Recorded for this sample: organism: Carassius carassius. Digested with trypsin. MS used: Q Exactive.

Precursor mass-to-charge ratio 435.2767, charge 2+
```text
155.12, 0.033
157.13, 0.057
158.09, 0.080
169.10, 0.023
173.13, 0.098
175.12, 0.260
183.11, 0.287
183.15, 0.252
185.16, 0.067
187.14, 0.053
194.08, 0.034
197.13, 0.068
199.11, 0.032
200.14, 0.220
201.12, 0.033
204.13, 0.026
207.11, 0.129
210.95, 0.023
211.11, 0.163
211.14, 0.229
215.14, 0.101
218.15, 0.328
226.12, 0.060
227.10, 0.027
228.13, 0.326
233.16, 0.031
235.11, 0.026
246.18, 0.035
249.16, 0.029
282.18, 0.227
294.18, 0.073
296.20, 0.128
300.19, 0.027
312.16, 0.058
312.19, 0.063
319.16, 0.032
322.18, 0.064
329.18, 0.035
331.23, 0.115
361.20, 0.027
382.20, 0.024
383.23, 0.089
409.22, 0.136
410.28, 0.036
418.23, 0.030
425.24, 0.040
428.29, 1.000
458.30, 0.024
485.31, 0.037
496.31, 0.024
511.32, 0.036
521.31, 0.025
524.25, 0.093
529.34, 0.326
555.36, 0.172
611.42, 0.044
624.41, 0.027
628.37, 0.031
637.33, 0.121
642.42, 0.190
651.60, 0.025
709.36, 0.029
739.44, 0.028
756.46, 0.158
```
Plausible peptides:
* LNITPLAK (almost certain)
Modifications: none
Precursor mass error: +0.7 ppm
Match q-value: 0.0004
Precursor neutral mass: 868.539 Da
Annotation: y4 428.29, y2 218.15, y5 529.34, b2 228.13, PL-CO internal 183.15, PL internal 211.14, PLA internal 282.18, a2 200.14, y6 642.42, b2-NH3 211.11, y7 756.46, y3 331.23, IT internal 215.14, TPLA internal 383.23, ITP-H2O internal 294.18, IT-H2O internal 197.13, ITP internal 312.19, IT-CO internal 187.14, b4-NH3 425.24, y4-H2O 410.28, y5-H2O 511.32, NIT internal 329.18, y2-NH3 201.12, TP internal 199.11, y7-NH3 739.44, y6-H2O 624.41, b5-H2O 521.31